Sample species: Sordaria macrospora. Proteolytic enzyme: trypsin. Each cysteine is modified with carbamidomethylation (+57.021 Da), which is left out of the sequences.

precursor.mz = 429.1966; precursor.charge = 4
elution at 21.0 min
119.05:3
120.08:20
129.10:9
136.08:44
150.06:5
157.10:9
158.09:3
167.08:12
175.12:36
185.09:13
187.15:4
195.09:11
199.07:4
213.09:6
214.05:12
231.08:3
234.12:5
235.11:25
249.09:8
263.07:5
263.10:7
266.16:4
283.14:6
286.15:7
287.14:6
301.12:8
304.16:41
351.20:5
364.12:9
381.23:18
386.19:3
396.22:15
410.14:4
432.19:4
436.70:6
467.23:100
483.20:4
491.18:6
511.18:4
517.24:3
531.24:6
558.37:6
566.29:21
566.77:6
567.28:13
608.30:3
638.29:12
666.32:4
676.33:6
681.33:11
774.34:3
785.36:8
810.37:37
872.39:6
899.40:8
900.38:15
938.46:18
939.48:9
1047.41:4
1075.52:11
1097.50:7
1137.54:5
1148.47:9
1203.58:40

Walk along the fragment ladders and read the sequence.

The precursor's neutral mass is 1712.757 Da, given m/z 429.1966 and charge 4+.

Reading from the C-terminal end, the y series starts at water plus a proton (19.018):
y1 175.12: +156.10 = R
y2 304.16: +129.04 = E
y3 467.23: +163.07 = Y
y4 566.29: +99.06 = V
y5 681.33: +115.04 = D
y6 810.37: +129.04 = E
y7 938.46: +128.09 = K
y8 1075.52: +137.06 = H
y 1203.58: +128.06 = possibly Q, or A + G (order not shown)
Going from the last y ion to the whole peptide (MH+): 510.18 = a gap, left open

We read the b series from the N-terminus, starting from a proton (1.007):
b2 249.09: +248.08 = possibly M(+15.99) + T (order not shown)
b3 364.12: +115.03 = D
b4 511.18: +147.06 = F
b 1148.47: +637.29 = a gap, left open

Together the steps give [248.08]DF[128.06]HKEDVYER, with each open stretch written as its mass.

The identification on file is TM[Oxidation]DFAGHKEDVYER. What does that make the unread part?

Gap 248.08 -> TM[Oxidation] (248.083)
Gap 128.06 -> AG (128.059)
The peptide's calculated mass is 1712.746 Da.

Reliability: 90%
Identified fragments: F immonium at 120.08, Y immonium at 136.08, y1-NH3 at 158.09, y1 at 175.12, b2-CH4SO at 185.09, internal-GH at 195.09, b2-H2O at 231.08, y3++ at 234.12, internal-DF-CO at 235.11, b2 at 249.09, internal-M[Oxidation]D at 263.07, internal-DF at 263.10, internal-HK at 266.16, y2-H2O at 286.15, y2-NH3 at 287.14, y2 at 304.16, b3 at 364.12, internal-M[Oxidation]DF at 410.14, y3 at 467.23, b4 at 511.18, y4 at 566.29, y9++ at 566.77, y5 at 681.33, y6 at 810.37, y7 at 938.46, y8 at 1075.52, b10 at 1148.47, y10 at 1203.58